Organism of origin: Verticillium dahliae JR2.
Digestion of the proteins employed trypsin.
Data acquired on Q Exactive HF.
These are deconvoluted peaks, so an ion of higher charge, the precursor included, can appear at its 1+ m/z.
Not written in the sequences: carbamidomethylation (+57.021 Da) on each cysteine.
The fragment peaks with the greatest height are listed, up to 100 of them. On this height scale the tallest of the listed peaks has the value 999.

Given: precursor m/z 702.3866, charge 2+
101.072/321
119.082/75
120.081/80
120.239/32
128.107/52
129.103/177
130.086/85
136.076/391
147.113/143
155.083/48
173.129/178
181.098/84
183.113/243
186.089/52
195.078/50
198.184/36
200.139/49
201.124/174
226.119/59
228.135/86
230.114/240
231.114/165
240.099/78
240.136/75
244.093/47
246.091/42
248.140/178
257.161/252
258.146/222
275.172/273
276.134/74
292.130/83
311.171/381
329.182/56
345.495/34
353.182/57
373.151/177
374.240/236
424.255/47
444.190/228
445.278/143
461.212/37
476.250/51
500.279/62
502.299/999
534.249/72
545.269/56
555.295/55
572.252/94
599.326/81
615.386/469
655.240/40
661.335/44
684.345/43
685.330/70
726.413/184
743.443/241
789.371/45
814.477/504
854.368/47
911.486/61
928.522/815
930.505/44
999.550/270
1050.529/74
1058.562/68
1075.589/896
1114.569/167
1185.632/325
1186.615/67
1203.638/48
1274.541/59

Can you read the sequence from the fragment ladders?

The uncharged mass of the precursor at m/z 702.3866 (2+) is 1402.759 Da.

Start at 19.018 (water plus a proton) and follow the y series from the C-terminus:
y1 147.113: +128.095 = K
y2 275.172: +128.059 = Q
y3 374.240: +99.068 = V
y4 445.278: +71.038 = A
y5 502.299: +57.021 = G
y6 615.386: +113.087 = L/I
y7 743.443: +128.057 = Q
y8 814.477: +71.034 = A
y9 928.522: +114.045 = N
y10 1075.589: +147.067 = F
Gap from the last y ion to MH+: 328.18 = a gap, left open

Start at 1.007 (a proton) and follow the b series from the N-terminus:
b2 201.124: +200.117 = a gap (could be L/I + S, or T + V, in either order)
b3 329.182: +128.058 = Q
b4 476.250: +147.068 = F
b6 661.335: +185.085 = a gap (could be A + N, or G + Q, in either order)

The steps fix (200.117 Da)QFNAQLGAVQK, where a mass stands for residues that they leave open. Mass does not tell L from I, so L stands for either.

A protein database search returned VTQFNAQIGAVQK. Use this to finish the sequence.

- VT: calculated 200.116, observed 200.117
Peptide mass: 1402.757 Da (calculated).

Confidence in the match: 0.99
Peak labels: y1 147.113; y2 275.172; y3 374.240; y4 445.278; y5 502.299; y6 615.386; y7 743.443; y8 814.477; y9 928.522; y10 1075.589; b2 201.124; b3 329.182; b4 476.250; b6 661.335; y1-H2O 129.103; y1-NH3 130.086; y2-H2O 257.161; y2-NH3 258.146; y7-NH3 726.413; y10-NH3 1058.562; y11-NH3 1186.615; b2-H2O 183.113; b3-H2O 311.171; a2 173.129; internal NA 186.089; internal VQ-CO 200.139; internal VQ 228.135; internal TQ 230.114; internal QF-CO 248.140; internal QF 276.134; internal QFNA 461.212; Imm-Q 101.072; Imm-F 120.081